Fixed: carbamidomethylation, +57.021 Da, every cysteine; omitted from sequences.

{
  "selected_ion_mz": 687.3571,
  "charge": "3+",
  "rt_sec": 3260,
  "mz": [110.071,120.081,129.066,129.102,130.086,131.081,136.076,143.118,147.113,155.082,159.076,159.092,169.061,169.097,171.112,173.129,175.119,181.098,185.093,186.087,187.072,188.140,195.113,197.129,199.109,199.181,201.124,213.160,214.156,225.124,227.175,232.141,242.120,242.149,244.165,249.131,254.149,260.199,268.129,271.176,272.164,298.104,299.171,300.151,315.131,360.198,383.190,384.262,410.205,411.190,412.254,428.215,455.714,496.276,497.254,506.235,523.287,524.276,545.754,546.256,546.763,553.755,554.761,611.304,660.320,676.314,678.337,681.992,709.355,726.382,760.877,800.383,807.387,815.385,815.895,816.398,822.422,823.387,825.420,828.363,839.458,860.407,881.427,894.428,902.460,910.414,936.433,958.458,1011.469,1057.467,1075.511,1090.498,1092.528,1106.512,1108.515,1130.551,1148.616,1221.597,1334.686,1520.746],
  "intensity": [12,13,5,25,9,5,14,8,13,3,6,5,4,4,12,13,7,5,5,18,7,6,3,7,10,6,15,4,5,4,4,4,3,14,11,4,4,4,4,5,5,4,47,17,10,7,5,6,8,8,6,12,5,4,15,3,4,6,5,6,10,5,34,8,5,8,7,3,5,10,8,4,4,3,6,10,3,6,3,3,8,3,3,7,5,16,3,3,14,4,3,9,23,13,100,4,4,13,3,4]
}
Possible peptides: no peptide assigned
Precursor neutral mass: 2059.049 Da

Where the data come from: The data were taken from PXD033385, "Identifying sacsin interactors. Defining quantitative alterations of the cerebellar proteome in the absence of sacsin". Species in the dataset: Homo sapiens and Mus musculus. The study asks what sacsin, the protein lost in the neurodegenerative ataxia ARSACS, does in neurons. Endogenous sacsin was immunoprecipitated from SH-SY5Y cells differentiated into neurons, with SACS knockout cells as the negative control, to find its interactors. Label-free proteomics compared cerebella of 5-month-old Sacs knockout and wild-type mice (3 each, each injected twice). Sample conditions: strain: C57BL/6; material: cerebellum; genotype: wild type; extract: whole tissue lysate (8 M urea); method: Orbitrap Exploris 480. Cleaved with trypsin. Fragmented by HCD.